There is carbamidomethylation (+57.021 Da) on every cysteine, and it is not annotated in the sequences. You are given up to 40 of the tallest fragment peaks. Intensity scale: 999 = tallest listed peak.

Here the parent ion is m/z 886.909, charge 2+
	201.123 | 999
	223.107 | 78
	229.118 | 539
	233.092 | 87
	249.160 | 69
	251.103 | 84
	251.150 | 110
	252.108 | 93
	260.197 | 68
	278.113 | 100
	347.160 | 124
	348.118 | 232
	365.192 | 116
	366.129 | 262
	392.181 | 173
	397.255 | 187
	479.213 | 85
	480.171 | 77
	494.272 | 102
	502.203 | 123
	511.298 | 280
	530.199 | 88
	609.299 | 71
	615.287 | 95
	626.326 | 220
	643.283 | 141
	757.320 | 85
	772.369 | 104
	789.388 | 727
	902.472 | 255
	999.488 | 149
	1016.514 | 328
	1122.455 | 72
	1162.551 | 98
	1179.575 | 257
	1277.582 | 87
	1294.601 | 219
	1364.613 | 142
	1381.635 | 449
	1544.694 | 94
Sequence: DLYSDYNIYDNHLK
Estimated confidence: secure
Modified residues: none; Calculated monoisotopic mass: 1771.8053 Da; Explained intensity: 92%; Protein's organism: Flavobacterium johnsoniae; Residues whose order the peaks leave open: D1-L2, L13-K14
Peak annotations:
201.123 → a2
223.107 → YS-CO internal
229.118 → b2
233.092 → YS-H2O internal
251.103 → YS internal
251.150 → HL internal
252.108 → NH internal
260.197 → y2
278.113 → YN internal
348.118 → YSD-H2O internal
365.192 → NHL internal
366.129 → YSD internal
392.181 → b3
397.255 → y3
479.213 → b4
480.171 → SDYN internal
494.272 → y4-NH3
511.298 → y4
530.199 → YDNH internal
609.299 → y5-NH3
626.326 → y5
757.320 → b12^2
772.369 → y6-NH3
789.388 → y6
902.472 → y7
999.488 → y8-NH3
1016.514 → y8
1162.551 → y9-NH3
1179.575 → y9
1277.582 → y10-NH3
1294.601 → y10
1364.613 → y11-NH3
1381.635 → y11
1544.694 → y12

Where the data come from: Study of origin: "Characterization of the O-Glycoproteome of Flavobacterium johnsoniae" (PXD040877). Species sampled: Flavobacterium johnsoniae UW101. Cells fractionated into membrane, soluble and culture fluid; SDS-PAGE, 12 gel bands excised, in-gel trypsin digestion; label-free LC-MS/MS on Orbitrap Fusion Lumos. Sample conditions: strain: UW101; extract: SDS-PAGE gel bands, trypsin digest. The protein sample was treated with trypsin for digestion. Recorded on Orbitrap Fusion Lumos.